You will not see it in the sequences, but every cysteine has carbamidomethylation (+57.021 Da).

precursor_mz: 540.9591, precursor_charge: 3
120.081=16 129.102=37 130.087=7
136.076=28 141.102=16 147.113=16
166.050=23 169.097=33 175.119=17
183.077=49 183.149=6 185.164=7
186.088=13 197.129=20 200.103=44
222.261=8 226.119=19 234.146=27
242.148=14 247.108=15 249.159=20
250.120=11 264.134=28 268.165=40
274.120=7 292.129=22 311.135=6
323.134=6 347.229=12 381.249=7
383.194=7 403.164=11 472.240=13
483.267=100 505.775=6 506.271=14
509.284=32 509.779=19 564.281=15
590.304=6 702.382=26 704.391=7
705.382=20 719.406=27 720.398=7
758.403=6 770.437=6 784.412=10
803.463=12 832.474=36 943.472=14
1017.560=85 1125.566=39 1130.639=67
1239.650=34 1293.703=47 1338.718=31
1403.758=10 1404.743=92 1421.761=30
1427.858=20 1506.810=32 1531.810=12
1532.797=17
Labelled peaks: 147.113 [y1+ +K]; 234.146 [y2+ +S]; 347.229 [y3+ +L]; 832.474 [y7+]; 1017.560 [y9+ +GQ]; 509.284 [y9++]; 1130.639 [y10+ +I]; 1293.703 [y11+ +Y]; 1421.761 [y12+ +Q]; 200.103 [b2+ +AQ]; 129.102 [y1-H2O+]; 130.087 [y1-NH3+]; 1403.758 [y12-H2O+]; 1404.743 [y12-NH3+]; 702.382 [y12-H2O++]; 1531.810 [y13-H2O+]; 1532.797 [y13-NH3+]; 183.077 [b2-NH3+]; 311.135 [b3-NH3+]; 186.088 [int GQ]; 242.148 [int QL]; 264.134 [int QY-CO]; 292.129 [int QY]; 136.076 [imm Y]
Candidate: AQQYIGQLDKELSK (0.99)
Modified residues: none
Monoisotopic mass: 1619.8519 Da
Precursor mass error: +2.2 ppm
Share of listed intensity explained: 51%
Bond coverage: 8 of 13
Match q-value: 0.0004

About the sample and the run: Species: Sordaria macrospora. Sample details: material: mycelium; medium: biomalt maize medium (BMM), liquid; time: 3 days growth; extract: anti-TagRFP-T pulldown, in-gel tryptic digest. The protease used was trypsin. MS/MS acquired on Q Exactive HF. The software merged each recognised isotope cluster into one peak at charge 1.